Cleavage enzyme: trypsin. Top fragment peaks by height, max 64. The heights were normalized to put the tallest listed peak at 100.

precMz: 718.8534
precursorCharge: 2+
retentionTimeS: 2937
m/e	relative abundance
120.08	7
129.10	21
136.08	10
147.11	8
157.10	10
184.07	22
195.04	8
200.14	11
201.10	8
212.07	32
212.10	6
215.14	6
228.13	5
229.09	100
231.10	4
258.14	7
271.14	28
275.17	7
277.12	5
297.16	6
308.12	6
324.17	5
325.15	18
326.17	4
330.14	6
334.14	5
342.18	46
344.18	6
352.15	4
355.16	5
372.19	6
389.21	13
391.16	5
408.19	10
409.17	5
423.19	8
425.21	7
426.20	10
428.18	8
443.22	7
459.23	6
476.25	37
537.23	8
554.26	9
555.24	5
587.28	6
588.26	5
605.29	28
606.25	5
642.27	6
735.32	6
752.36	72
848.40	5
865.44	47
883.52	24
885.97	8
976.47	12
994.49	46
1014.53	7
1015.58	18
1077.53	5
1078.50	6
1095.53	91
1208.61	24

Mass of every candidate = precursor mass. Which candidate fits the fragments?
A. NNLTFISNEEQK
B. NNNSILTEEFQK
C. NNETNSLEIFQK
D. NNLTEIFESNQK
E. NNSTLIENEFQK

D, i.e. NNLTEIFESNQK. A count of matched b and y ions gives 8 for A, 4 for B, 4 for C, 13 for D and 4 for E.

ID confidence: 99%
Fragment assignments:
b(2)	229.09
y(9)	1095.53
y(6)	752.36
y(7)	865.44
b(3)	342.18
y(8)	994.49
y(4)	476.25
b(2)-NH3	212.07
y(5)	605.29
y(10)	1208.61
y(1)-H2O	129.10
b(3)-NH3	325.15
y(3)	389.21
y(8)-H2O	976.47
int NL-CO	200.14
b(4)-NH3	426.20
b(5)-H2O	554.26
a(2)	201.10
y(1)	147.11
b(4)-H2O	425.21
immonium F	120.08
y(2)-NH3	258.14
b(4)	443.22
y(2)	275.17
y(9)-NH3	1078.50
y(3)-NH3	372.19
y(5)-H2O	587.28
int LT	215.14
int SNQ	330.14
int LTE	344.18
y(9)-H2O	1077.53
b(5)-NH3	555.24
int NL	228.13
b(3)-H2O	324.17
y(5)-NH3	588.26
int FE	277.12
int TE	231.10
int LTE-H2O	326.17